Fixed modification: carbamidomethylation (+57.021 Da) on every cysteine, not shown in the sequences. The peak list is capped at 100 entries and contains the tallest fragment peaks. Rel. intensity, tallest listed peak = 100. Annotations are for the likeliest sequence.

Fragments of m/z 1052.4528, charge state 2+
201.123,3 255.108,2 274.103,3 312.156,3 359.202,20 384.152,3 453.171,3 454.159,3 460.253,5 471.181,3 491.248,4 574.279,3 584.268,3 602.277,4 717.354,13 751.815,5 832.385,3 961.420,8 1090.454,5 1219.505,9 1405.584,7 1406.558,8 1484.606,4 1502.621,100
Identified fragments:
359.202 y3
460.253 y4
717.354 y6
832.385 y7
961.420 y8
1090.454 y9
1219.505 y10
1405.584 y12
1502.621 y13
751.815 y13++
201.123 b2
602.277 b6
1484.606 y13-H2O
312.156 b3-H2O
584.268 b6-H2O
574.279 a6
274.103 internal SEG
Candidate: LSEGSQPGEEEEDQETPSR
Probability: 99%
Formula: C83H130N24O40
Precursor mass error: +1.6 ppm
Explained intensity: 88%
Bonds covered: 10 of 18
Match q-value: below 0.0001
Taxon: Macaca mulatta
Measured neutral mass: 2102.891 Da

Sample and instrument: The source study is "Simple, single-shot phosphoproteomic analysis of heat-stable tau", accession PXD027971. The study's record names Macaca mulatta and Rattus norvegicus. Experimental condition: material: dorsolateral prefrontal cortex; time: 15.5 years of age; age group: young; extract: heat-stable fraction, total lysate (unenriched). The proteins had been digested by trypsin. Instrument for these spectra: Q Exactive.